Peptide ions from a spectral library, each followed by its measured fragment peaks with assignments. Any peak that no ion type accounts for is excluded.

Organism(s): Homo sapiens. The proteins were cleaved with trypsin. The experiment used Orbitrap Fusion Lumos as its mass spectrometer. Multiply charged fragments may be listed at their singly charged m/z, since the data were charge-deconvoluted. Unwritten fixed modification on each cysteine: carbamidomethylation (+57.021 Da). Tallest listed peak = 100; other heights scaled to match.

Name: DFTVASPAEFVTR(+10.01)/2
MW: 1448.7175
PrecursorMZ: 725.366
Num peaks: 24
120.081 2 Imm-F
173.128 5 internal TV-CO
201.123 4 internal TV
235.108 10 a2+
263.103 12 b2+
272.160 2 internal TVA
346.140 26 b3-H2O+
364.151 18 b3+
415.228 2 y7++
445.208 15 b4-H2O+
458.743 2 y8++
463.219 3 b4+
516.247 3 b5-H2O+
532.313 3 y4+
534.256 2 b5+
603.278 3 b6-H2O+
621.290 2 b6+
829.445 57 y7+
898.466 2 y8-H2O+
916.477 60 y8+
969.503 3 y9-H2O+
987.514 100 y9+
1086.583 23 y10+
1187.632 9 y11+
Confidence in the match: almost certain, 99%

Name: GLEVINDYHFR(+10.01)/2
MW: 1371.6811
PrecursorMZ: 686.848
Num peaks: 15
110.071 8 Imm-H
136.076 12 Imm-Y
143.118 38 a2+
171.113 28 b2+
185.127 10 y1+
300.155 42 b3+
332.196 10 y2+
399.224 25 b4+
632.318 16 y4+
747.347 11 y5+
861.389 90 y6+
974.473 100 y7+
1073.543 52 y8+
1202.583 39 y9+
1372.694 28 precursor+
Confidence in the match: almost certain, 99%